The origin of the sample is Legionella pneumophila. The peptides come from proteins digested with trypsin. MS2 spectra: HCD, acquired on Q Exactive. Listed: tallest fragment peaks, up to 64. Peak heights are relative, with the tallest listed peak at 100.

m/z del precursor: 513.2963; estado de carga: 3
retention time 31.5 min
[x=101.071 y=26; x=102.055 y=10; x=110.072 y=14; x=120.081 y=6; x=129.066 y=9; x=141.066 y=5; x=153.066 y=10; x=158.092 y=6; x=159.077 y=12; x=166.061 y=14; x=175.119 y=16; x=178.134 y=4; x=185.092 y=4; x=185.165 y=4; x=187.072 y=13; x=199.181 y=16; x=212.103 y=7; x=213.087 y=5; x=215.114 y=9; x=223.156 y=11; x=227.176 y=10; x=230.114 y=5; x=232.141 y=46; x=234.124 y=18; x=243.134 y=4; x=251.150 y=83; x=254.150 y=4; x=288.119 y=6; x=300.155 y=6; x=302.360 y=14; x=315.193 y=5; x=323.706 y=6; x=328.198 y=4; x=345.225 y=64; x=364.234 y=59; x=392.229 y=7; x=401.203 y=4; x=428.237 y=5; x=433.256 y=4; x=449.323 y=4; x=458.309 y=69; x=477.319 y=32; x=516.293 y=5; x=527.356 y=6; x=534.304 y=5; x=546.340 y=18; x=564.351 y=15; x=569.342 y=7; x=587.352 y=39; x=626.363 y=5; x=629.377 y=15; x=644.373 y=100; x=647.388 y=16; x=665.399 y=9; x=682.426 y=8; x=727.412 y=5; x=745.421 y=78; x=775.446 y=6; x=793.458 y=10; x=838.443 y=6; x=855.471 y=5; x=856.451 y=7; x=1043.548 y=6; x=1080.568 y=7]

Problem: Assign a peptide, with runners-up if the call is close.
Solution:
  LHILSTQTGELLGR: 99%

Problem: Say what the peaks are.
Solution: 644.373: y_6+, 251.150: b_2+, 745.421: y_7+, 458.309: y_4+, 345.225: y_3+, 364.234: b_3+, 232.141: y_2+, 587.352: y_5+, 477.319: b_4+, 101.071: imm. Q, 546.340: b_5-H2O+, 175.119: y_1+, 647.388: b_6-H2O+, 199.181: int(IL-CO), 564.351: b_5+, 110.072: imm. H, 187.072: int(GE), 159.077: int(TG), 223.156: a_2+, 227.176: int(IL), 793.458: b_7+, 102.055: imm. E, 665.399: b_6+, 215.114: y_2-NH3+, 1080.568: b_10+, 569.342: y_5-H2O+, 212.103: int(TQ-H2O), 856.451: y_8-NH3+, 300.155: int(GEL), 288.119: int(TGE), 1043.548: y_10-H2O+, 158.092: y_1-NH3+, 775.446: b_7-H2O+, 855.471: y_8-H2O+, 230.114: int(TQ), 428.237: y_8-H2O++, 727.412: y_7-H2O+, 626.363: y_6-H2O+, 141.066: int(TG-H2O), 328.198: y_3-NH3+, 401.203: int(TGEL), 243.134: int(EL), 449.323: a_4+

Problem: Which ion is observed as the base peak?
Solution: The signal at m/z 644.373 corresponds to y_6+, namely the last 6 residues (GELLGR), charge 1+.

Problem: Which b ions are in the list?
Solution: b2, b3, b4, b5, b6, b7 and b10.

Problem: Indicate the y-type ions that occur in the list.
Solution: y1, y2, y3, y4, y5, y6 and y7.